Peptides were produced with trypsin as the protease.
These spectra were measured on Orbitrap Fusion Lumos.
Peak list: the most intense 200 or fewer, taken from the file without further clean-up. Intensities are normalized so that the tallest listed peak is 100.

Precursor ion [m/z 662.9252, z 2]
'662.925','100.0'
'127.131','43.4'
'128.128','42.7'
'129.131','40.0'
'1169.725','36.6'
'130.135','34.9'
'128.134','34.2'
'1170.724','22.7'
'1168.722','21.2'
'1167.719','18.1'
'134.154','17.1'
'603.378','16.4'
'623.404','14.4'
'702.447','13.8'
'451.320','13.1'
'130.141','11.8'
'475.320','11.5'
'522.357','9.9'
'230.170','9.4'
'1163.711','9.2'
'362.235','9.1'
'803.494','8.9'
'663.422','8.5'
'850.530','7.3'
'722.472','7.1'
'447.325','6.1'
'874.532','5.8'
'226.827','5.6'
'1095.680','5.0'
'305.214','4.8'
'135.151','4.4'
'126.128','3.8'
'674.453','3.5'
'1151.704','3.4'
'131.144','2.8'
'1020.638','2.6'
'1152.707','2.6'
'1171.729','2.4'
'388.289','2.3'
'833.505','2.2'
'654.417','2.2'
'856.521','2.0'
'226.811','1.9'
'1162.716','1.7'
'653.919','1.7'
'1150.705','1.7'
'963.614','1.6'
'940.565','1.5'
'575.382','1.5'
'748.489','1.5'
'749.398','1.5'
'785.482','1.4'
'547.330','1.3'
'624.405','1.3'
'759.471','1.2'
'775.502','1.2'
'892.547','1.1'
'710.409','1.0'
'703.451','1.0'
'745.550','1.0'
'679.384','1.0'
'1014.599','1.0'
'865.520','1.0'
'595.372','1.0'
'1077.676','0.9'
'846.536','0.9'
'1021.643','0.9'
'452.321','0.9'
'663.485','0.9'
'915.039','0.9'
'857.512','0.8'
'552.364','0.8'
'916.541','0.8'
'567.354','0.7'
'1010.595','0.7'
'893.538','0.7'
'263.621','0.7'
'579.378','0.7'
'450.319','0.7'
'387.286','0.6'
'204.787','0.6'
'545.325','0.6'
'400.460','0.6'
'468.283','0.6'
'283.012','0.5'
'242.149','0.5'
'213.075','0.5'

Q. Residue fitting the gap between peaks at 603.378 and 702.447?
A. A gap of 99.069 fits valine (V), residue mass 99.068.

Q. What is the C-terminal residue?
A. Residue: lysine (K).

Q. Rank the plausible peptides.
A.
1. (tmtpro)-GIQVTAK(tmtpro) (confidence 99%)

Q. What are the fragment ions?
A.
| m/z | ion |
|---|---|
| 126.128 | reporter |
| 127.131 | reporter |
| 128.128 | reporter |
| 128.134 | reporter |
| 129.131 | reporter |
| 130.135 | reporter |
| 130.141 | reporter |
| 131.144 | reporter |
| 134.154 | reporter |
| 135.151 | reporter |
| 242.149 | int(IQ) |
| 305.214 | tag ion |
| 362.235 | b1 |
| 447.325 | a2 |
| 451.320 | y1 |
| 452.321 | y1 isotope |
| 475.320 | b2 |
| 522.357 | y2 |
| 575.382 | a3 |
| 603.378 | b3 |
| 623.404 | y3 |
| 624.405 | y3 isotope |
| 653.919 | precursor-H2O 2+ |
| 654.417 | precursor-NH3 2+ |
| 662.925 | precursor 2+ |
| 663.422 | precursor 2+ isotope |
| 674.453 | a4 |
| 702.447 | b4 |
| 703.451 | b4 isotope |
| 722.472 | y4 |
| 775.502 | a5 |
| 785.482 | b5-H2O |
| 803.494 | b5 |
| 833.505 | y5-NH3 |
| 846.536 | a6 |
| 850.530 | y5 |
| 856.521 | b6-H2O |
| 857.512 | b6-NH3 |
| 874.532 | b6 |
| 963.614 | y6 |

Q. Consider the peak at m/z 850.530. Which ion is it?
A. Identity of m/z 850.530: y5 - the last 5 residues (QVTAK), charge 1+.

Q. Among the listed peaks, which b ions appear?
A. b1, b2, b3, b4, b5 and b6.

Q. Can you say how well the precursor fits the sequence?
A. The theoretical m/z is 662.9258, which gives an error of -1.0 ppm.

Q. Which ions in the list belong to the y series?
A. y1, y2, y3, y4, y5 and y6.